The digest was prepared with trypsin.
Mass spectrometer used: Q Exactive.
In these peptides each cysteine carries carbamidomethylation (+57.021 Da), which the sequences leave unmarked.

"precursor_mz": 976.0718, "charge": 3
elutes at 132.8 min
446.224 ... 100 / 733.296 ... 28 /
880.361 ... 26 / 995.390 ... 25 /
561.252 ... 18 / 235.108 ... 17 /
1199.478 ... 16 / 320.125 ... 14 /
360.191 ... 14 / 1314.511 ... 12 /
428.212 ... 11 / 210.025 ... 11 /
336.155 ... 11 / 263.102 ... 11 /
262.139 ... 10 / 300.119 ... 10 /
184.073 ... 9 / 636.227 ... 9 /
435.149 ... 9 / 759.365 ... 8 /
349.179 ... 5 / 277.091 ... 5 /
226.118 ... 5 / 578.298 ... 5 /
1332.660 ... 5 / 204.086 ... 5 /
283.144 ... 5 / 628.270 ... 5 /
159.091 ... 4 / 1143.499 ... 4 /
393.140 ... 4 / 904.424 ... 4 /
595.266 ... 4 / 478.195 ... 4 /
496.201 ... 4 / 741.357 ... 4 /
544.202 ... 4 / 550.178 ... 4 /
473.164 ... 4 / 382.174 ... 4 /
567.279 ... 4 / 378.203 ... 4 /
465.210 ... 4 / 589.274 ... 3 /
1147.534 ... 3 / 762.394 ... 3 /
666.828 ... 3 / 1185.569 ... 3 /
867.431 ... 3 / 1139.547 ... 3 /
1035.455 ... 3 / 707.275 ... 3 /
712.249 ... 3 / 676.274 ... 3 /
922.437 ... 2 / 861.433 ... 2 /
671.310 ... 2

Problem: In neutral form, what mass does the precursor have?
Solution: 2925.194 Da. Working: subtract the proton mass 1.00728 from the m/z, then multiply by 3.

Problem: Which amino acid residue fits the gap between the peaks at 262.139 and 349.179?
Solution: A residue mass of 87.032, that of serine (S), matches the observed gap of 87.040.

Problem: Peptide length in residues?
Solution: A total of 27 residues.

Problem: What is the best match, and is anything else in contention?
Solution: LTYAFYYGGDAGDAFDGFDFGDDPSDK - 99%

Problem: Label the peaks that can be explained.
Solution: 262.139: y2, 349.179: y3, 446.224: y4, 561.252: y5, 676.274: y6, 733.296: y7, 880.361: y8, 995.390: y9, 1199.478: y11, 1314.511: y12, 378.203: b3, 759.365: b6, 922.437: b7, 428.212: y4-18, 360.191: b3-18, 578.298: b5-18, 741.357: b6-18, 904.424: b7-18, 235.108: int(YA), 263.102: int(FD), 300.119: int(DPS), 320.125: int(FDG), 336.155: int(TYA), 382.174: int(YAF), 393.140: int(YGGD), 435.149: int(DGFD)

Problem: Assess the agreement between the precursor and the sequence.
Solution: The calculated m/z comes out at 976.0716, for an error of +0.2 ppm.

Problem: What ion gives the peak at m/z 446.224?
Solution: m/z 446.224 is identified as y4, representing the last 4 residues (PSDK), charge 1+.

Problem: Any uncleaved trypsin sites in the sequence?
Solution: No site was missed.